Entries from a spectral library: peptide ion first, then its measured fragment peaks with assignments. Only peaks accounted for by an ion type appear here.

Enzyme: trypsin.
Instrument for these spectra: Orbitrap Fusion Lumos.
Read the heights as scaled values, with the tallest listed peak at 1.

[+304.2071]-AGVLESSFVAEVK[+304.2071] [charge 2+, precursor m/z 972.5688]
451.319 [1.00] = y_1,
532.340 [0.33] = b_3,
750.465 [0.27] = y_4,
645.425 [0.25] = b_4,
948.541 [0.23] = b_7,
305.214 [0.22] = cleaved tag,
776.443 [0.20] = y_12-NH3++,
1194.670 [0.20] = b_9,
376.252 [0.18] = b_1,
1265.716 [0.16] = b_10,
996.607 [0.14] = y_6,
964.054 [0.13] = precursor-NH3++
ID confidence: 0.99

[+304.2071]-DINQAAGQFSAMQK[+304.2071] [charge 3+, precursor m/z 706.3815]
451.320 [1.00] = y_1,
305.214 [0.18] = cleaved tag,
846.464 [0.16] = b_5,
579.378 [0.14] = y_2,
775.426 [0.12] = b_4,
710.419 [0.11] = y_3,
917.500 [0.10] = b_6,
868.487 [0.10] = y_5,
533.324 [0.10] = b_2,
420.240 [0.09] = b_1,
781.455 [0.08] = y_4,
562.354 [0.07] = y_2-NH3,
974.523 [0.05] = b_7,
1102.582 [0.05] = b_8,
1015.555 [0.04] = y_6,
1074.582 [0.02] = a_8
ID confidence: 0.99

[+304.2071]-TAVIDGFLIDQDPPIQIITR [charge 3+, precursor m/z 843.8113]
937.579 [1.00] = y_8,
861.496 [0.59] = b_6,
576.366 [0.42] = b_3,
120.080 [0.34] = Imm-F,
469.294 [0.34] = y_8++,
1008.563 [0.32] = b_7,
689.448 [0.19] = b_4,
1121.643 [0.17] = b_8,
804.475 [0.16] = b_5,
980.571 [0.12] = a_7,
477.298 [0.11] = b_2,
1295.695 [0.10] = y_11,
1052.608 [0.09] = y_9,
630.391 [0.08] = y_5,
920.556 [0.08] = y_8-NH3,
389.250 [0.08] = y_3,
840.530 [0.07] = y_7,
385.205 [0.06] = VIDG internal,
549.339 [0.05] = PPIQI internal,
359.118 [0.05] = DQD internal,
436.253 [0.05] = PPIQ internal,
1163.636 [0.05] = y_10-NH3,
1180.664 [0.05] = y_10,
406.260 [0.05] = b_1,
229.117 [0.05] = ID internal,
502.334 [0.05] = y_4,
1408.775 [0.04] = y_12,
175.119 [0.03] = y_1,
276.166 [0.03] = y_2,
339.202 [0.03] = PIQ internal,
286.139 [0.03] = IDG internal,
548.370 [0.03] = a_3,
261.158 [0.03] = FL internal,
743.478 [0.03] = y_6
ID confidence: 0.99

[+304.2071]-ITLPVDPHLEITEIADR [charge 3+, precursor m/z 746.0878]
1059.566 [1.00] = y_9,
632.429 [0.97] = b_3,
943.576 [0.89] = b_6,
235.118 [0.89] = PH internal,
946.482 [0.82] = y_8,
519.345 [0.51] = b_2,
598.816 [0.47] = y_10++,
418.298 [0.47] = b_1,
817.439 [0.37] = y_7,
647.342 [0.36] = y_11++,
704.356 [0.33] = y_6,
175.119 [0.29] = y_1,
312.155 [0.26] = PVD internal,
1294.681 [0.26] = y_11 iso1,
110.071 [0.23] = Imm-H,
1293.678 [0.22] = y_11,
207.124 [0.20] = PH-CO internal,
614.418 [0.18] = b_3-H2O,
390.303 [0.16] = a_1,
474.266 [0.15] = y_4,
1196.625 [0.15] = y_10,
477.244 [0.14] = PHLE internal,
348.202 [0.14] = PHL internal,
251.150 [0.13] = HL internal,
604.435 [0.13] = a_3,
828.550 [0.11] = b_5,
589.349 [0.11] = b_8++,
501.334 [0.10] = b_2-H2O,
223.155 [0.09] = HL-CO internal,
305.214 [0.07] = cleaved tag,
603.308 [0.07] = y_5,
928.474 [0.07] = y_8-H2O,
803.415 [0.07] = y_14++ iso1,
710.913 [0.06] = b_10++ iso1,
362.181 [0.06] = HLE-H2O internal,
361.181 [0.06] = y_3,
380.192 [0.05] = HLE internal,
1604.830 [0.05] = y_14,
1040.633 [0.05] = b_7,
802.913 [0.04] = y_14++,
710.413 [0.04] = b_10++,
1409.709 [0.04] = y_12 iso1,
344.156 [0.04] = y_3-NH3,
800.550 [0.04] = a_5,
493.275 [0.04] = HLEI internal,
1408.707 [0.04] = y_12,
925.564 [0.03] = b_6-H2O,
473.222 [0.03] = EITE internal,
729.481 [0.03] = b_4,
273.119 [0.03] = y_2-NH3,
1276.657 [0.02] = y_11-NH3,
1507.770 [0.01] = y_13,
1275.672 [0.01] = y_11-H2O
ID confidence: 0.99

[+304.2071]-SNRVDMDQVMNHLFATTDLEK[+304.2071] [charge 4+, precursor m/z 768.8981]
797.885 [1.00] = b_11++,
451.320 [0.49] = y_1,
577.945 [0.44] = b_12+++,
740.862 [0.38] = b_10++,
675.344 [0.35] = b_9++,
110.071 [0.33] = Imm-H,
580.362 [0.22] = y_2,
866.414 [0.22] = b_12++,
625.808 [0.21] = b_8++,
305.215 [0.16] = cleaved tag,
615.640 [0.16] = b_13+++,
693.448 [0.16] = y_3,
438.746 [0.15] = b_5++,
909.521 [0.14] = y_5,
808.479 [0.12] = y_4,
561.781 [0.12] = b_7++,
562.350 [0.11] = y_2-H2O,
1081.604 [0.11] = y_7,
1010.567 [0.10] = y_6,
1228.671 [0.07] = y_8
ID confidence: 0.99

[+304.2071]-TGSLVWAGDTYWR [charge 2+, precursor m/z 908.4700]
625.307 [1.00] = y_4,
762.466 [0.55] = b_5,
663.394 [0.34] = b_4,
1410.676 [0.27] = y_12,
1054.460 [0.21] = y_8,
550.311 [0.19] = b_3,
1153.532 [0.18] = y_9,
305.212 [0.17] = cleaved tag,
406.260 [0.17] = b_1,
344.169 [0.17] = y_2-NH3,
899.458 [0.16] = precursor-H2O++,
1191.625 [0.13] = b_9,
948.543 [0.12] = b_6,
1353.655 [0.08] = y_11,
1019.587 [0.08] = b_7,
463.281 [0.07] = b_2,
635.397 [0.07] = a_4,
645.385 [0.06] = b_4-H2O,
797.346 [0.06] = y_6,
868.389 [0.06] = y_7,
507.229 [0.05] = y_3-NH3
ID confidence: 0.99